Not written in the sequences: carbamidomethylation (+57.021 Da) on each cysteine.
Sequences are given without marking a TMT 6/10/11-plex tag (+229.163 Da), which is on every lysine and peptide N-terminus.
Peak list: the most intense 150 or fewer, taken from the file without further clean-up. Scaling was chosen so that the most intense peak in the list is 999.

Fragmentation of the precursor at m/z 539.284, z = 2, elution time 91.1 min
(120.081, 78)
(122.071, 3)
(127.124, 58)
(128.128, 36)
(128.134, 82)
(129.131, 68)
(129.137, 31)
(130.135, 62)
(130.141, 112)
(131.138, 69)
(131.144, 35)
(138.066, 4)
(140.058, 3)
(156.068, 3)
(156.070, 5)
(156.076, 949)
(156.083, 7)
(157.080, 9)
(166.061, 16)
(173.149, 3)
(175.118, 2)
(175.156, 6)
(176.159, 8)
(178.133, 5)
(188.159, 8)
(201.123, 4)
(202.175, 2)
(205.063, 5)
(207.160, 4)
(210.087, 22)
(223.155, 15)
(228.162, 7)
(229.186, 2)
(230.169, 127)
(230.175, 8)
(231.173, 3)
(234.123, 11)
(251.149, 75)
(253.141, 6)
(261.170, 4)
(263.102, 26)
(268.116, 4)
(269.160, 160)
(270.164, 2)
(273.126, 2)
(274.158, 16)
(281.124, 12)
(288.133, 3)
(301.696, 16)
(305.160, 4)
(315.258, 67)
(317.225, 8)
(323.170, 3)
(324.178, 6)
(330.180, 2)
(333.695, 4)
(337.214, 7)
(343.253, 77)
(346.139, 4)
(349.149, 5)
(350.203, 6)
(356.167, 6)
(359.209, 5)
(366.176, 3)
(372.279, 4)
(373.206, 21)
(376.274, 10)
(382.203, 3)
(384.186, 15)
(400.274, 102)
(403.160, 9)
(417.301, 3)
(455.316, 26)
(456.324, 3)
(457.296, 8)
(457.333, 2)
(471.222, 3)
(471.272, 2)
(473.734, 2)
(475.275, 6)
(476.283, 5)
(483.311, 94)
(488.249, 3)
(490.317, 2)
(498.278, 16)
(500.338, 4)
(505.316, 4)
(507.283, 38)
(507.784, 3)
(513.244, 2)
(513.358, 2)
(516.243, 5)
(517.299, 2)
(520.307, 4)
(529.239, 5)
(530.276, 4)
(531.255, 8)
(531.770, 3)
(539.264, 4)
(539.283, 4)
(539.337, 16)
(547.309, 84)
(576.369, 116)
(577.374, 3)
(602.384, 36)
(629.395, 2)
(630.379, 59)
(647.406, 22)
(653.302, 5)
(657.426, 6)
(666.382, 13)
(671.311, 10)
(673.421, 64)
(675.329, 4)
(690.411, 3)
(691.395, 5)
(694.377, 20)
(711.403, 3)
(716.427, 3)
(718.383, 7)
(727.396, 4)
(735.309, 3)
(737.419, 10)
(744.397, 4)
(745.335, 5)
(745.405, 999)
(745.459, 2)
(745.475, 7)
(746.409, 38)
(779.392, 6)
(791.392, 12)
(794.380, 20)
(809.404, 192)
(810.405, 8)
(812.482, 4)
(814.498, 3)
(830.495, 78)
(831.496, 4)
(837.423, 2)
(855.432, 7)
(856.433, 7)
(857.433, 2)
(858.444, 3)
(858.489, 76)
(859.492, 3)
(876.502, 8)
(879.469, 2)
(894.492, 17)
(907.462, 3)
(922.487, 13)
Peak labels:
m/z 156.076: y1 +H
m/z 269.160: y2 +L
m/z 384.186: y3 +D
m/z 531.255: y4 +F
m/z 735.309: y6 +GM[Oxidation]
m/z 343.253: b1 +L
m/z 400.274: b2 +G
m/z 547.309: b3 +M[Oxidation]
m/z 694.377: b4 +F
m/z 809.404: b5 +D
m/z 922.487: b6 +L
m/z 138.066: y1-H2O
m/z 251.149: y2-H2O
m/z 366.176: y3-H2O
m/z 513.244: y4-H2O
m/z 671.311: y6-CH4SO
m/z 483.311: b3-CH4SO
m/z 630.379: b4-CH4SO
m/z 745.405: b5-CH4SO
m/z 791.392: b5-H2O
m/z 858.489: b6-CH4SO
m/z 315.258: a1
m/z 372.279: a2
m/z 666.382: a4
m/z 894.492: a6
m/z 507.283: p-CH4SO^2
m/z 530.276: p-H2O^2
m/z 539.283: p^2
m/z 205.063: GM[Oxidation] internal
m/z 263.102: FD internal
m/z 120.081: imm. F
m/z 230.169: tag ion
m/z 127.124: reporter ion
m/z 128.128: reporter ion
m/z 128.134: reporter ion
m/z 129.131: reporter ion
m/z 129.137: reporter ion
m/z 130.135: reporter ion
m/z 130.141: reporter ion
m/z 131.138: reporter ion
m/z 131.144: reporter ion
m/z 157.080: y1 13C
m/z 231.173: tag ion 13C
m/z 270.164: y2 13C
m/z 507.784: p-CH4SO^2 13C
m/z 746.409: b5-CH4SO 13C
m/z 810.405: b5 13C
m/z 859.492: b6-CH4SO 13C
Rank 1: LGM[Oxidation]FDLH
Chance of being right: 99%
Alternative assignments: none found
PTMs: oxidation on M3; Theoretical neutral mass: 1076.5528 Da; Bonds covered: 6 of 6; Peptide ends: one end was not made by the enzyme

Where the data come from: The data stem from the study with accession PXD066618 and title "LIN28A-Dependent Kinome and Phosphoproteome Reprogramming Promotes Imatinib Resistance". Origin (species): Homo sapiens. Sample conditions: material: cells; medium: IMDM with GlutaMAX and 10% fetal bovine serum; extract: pSer/pThr phosphopeptides (Ti4+-IMAC). enzyme=trypsin. Run on Q Exactive Plus, fragmented with HCD.